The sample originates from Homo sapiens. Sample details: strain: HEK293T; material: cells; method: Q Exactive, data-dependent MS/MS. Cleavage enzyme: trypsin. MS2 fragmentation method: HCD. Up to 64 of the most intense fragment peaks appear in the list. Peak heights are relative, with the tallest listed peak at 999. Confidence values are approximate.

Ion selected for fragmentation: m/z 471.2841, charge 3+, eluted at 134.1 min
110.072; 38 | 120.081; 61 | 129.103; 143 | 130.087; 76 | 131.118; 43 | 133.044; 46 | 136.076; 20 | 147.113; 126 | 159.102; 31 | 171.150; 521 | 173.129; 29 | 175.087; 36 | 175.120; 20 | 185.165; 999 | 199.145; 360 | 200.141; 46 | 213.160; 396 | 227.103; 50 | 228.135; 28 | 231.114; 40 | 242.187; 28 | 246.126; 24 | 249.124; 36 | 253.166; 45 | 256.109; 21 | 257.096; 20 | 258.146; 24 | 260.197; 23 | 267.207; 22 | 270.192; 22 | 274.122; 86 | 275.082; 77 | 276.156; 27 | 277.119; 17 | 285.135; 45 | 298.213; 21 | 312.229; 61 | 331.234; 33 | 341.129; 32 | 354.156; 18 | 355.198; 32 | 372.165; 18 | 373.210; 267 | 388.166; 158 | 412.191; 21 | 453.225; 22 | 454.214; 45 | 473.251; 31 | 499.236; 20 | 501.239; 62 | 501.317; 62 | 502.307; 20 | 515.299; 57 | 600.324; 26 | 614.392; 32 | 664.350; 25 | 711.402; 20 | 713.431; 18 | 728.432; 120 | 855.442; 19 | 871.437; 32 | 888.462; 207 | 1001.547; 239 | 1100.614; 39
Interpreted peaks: y1 147.113 | y2 276.156 | y3 373.210 | y5 614.392 | y6 728.432 | y7 888.462 | y8 1001.547 | y9 1100.614 | b2 213.160 | b3 312.229 | y1-H2O 129.103 | y1-NH3 130.087 | y2-H2O 258.146 | y3-H2O 355.198 | y6-NH3 711.402 | y7-NH3 871.437 | a2 185.165 | int. VV-CO 171.150 | int. VV 199.145 | int. NL-CO 200.141 | int. PQ(deam) 227.103 | int. NL 228.135 | int. LK 242.187 | int. LC(cam)-CO 246.126 | int. LC(cam) 274.122 | int. C(cam)N 275.082 | int. VVV 298.213 | int. LC(cam)N 388.166 | imm C(cam) 133.044
Sequence: LVVVLC(cam)NLKPQ(deam)K (almost certain, 99%)
Elemental formula: C64H114N16O17S; Error: +2.6 ppm; Taxon: Homo sapiens; Measured neutral mass: 1410.830 Da